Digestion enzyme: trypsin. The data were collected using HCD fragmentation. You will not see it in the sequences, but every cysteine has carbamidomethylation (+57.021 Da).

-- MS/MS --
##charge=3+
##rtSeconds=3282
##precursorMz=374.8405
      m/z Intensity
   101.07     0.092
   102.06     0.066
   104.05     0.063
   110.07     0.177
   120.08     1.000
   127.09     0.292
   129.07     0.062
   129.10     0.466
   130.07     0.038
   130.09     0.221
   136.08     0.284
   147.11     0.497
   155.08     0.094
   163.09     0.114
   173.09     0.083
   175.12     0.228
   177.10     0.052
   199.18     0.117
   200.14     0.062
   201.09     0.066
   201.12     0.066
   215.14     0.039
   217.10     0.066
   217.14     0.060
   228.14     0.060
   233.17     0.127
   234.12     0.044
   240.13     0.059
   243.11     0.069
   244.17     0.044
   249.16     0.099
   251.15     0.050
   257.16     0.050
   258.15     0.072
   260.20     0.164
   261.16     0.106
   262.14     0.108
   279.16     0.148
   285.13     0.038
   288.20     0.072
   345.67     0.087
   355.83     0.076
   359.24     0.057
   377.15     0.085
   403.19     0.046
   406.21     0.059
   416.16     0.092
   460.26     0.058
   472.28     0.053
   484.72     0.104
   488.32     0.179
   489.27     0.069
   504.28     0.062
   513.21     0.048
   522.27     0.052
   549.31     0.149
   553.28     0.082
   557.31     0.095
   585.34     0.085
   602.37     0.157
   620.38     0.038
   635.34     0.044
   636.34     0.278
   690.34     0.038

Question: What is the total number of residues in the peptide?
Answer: 9 residues long.

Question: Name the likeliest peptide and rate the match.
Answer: GPYDHFMQK, probability 99%

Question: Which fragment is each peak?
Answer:
m/z 101.07: imm. Q
m/z 104.05: imm. M
m/z 110.07: imm. H
m/z 120.08: imm. F
m/z 127.09: a2+
m/z 129.10: y1-H2O+
m/z 130.09: y1-NH3+
m/z 136.08: imm. Y
m/z 147.11: y1+
m/z 155.08: b2+
m/z 257.16: y2-H2O+
m/z 258.15: y2-NH3+
m/z 285.13: int. HF
m/z 345.67: y5++
m/z 355.83: y8+++
m/z 403.19: y6++
m/z 406.21: y3+
m/z 416.16: int. YDH
m/z 484.72: y7++
m/z 513.21: int. PYDH
m/z 553.28: y4+
m/z 690.34: y5+